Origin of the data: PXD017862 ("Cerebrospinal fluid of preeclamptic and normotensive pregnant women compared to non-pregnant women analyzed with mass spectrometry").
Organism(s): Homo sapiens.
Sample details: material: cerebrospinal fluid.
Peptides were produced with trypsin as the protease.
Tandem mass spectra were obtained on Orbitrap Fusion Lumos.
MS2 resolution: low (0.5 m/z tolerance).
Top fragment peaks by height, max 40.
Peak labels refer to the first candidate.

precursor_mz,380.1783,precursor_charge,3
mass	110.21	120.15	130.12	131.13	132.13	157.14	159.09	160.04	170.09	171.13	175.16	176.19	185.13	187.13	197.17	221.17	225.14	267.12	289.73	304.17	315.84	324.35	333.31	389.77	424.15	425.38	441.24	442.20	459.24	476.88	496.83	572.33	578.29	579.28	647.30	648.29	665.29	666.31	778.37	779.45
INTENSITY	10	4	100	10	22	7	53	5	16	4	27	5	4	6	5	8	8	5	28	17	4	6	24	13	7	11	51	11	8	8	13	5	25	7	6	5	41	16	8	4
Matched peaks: nothing assigned
Best hit: none found